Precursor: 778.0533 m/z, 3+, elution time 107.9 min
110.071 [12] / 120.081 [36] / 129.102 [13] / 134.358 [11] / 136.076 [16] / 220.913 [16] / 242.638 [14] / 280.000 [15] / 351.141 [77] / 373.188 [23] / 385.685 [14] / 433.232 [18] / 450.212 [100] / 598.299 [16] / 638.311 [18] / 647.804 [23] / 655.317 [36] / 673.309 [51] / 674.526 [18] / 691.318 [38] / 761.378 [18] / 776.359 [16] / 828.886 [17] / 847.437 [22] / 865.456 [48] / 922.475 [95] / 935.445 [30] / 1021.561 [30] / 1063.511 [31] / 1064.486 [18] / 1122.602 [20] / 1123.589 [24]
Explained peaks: 110.071 [Imm-H], 120.081 [Imm-F], 129.102 [y1-H2O], 351.141 [b3], 373.188 [int. PFQ], 385.685 [b8-H2O++], 433.232 [y9++], 450.212 [b4], 598.299 [y6], 647.804 [b12-NH3++], 655.317 [y7], 673.309 [b7-H2O], 691.318 [b7], 847.437 [y9-H2O], 865.456 [y9], 922.475 [y10], 935.445 [b9], 1021.561 [y11], 1063.511 [b10], 1122.602 [y12]
What it could be:
  (+27.99)-GQHVPGSPFQFTVGPLGEGGAHK 0.90
Monoisotopic mass: 2331.1396 Da | Precursor mass error: -0.7 ppm | Bonds covered: 11 of 22 | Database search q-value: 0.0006

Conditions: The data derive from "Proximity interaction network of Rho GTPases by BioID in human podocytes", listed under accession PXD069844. In terms of species, the sample is from Homo sapiens. Sample conditions: material: immortalized podocytes, streptavidin pulldown. Protease for the digest: trypsin. The mass spectrometer was Orbitrap Fusion.